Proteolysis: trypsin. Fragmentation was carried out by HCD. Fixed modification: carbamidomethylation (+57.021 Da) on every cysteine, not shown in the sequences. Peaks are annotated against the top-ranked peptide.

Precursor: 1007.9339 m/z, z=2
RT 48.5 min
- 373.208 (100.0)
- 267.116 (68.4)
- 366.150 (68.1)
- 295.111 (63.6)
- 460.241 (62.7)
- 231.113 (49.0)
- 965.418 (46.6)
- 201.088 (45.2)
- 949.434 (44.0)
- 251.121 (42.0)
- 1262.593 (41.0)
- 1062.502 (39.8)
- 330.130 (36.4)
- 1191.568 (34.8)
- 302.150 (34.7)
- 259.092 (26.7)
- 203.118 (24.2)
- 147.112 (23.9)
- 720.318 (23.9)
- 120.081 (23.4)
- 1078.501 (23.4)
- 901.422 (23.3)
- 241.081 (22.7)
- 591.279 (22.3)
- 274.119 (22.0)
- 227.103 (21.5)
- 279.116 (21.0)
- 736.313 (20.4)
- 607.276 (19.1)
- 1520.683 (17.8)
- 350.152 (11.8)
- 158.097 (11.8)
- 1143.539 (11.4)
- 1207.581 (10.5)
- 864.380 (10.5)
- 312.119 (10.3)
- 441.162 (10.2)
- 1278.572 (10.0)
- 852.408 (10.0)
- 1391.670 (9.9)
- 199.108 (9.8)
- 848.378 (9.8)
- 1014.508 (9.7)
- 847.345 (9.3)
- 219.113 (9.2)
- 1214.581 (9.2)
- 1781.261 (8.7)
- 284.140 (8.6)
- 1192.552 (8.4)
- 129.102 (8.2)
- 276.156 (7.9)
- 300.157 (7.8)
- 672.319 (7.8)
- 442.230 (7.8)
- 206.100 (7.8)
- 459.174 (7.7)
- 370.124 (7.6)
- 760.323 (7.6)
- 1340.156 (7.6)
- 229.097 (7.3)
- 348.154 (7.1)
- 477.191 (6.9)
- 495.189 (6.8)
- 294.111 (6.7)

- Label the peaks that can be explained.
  {"147.112": "y1 +K", "276.156": "y2 +E", "373.208": "y3 +P", "460.241": "y4 +S", "591.279": "y5 +M", "720.318": "y6 +E", "848.378": "y7 +Q", "949.434": "y8 +T", "1062.502": "y9 +L", "1191.568": "y10 +E", "1262.593": "y11 +A", "1520.683": "y13 +EE", "295.111": "b2 +M(+15.99)F", "366.150": "b3 +A", "495.189": "b4 +E", "129.102": "y1-18", "442.230": "y4-18", "231.113": "b2-64", "302.150": "b3-64", "267.116": "a2", "199.108": "internal PE-28", "201.088": "internal AE", "219.113": "internal FA", "227.103": "internal PE", "241.081": "internal EE-18", "259.092": "internal EE", "312.119": "internal AEE-18", "330.130": "internal AEE", "348.154": "internal FAE", "459.174": "internal AEEE", "120.081": "F immonium"}

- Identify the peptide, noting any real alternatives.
  M(+15.99)FAEEEAELTQEMSPEK 99%

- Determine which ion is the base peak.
  Assignment for m/z 373.208: y3, i.e. the last 3 residues (PEK), charge 1+.

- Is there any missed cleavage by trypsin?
  Missed cleavages: none.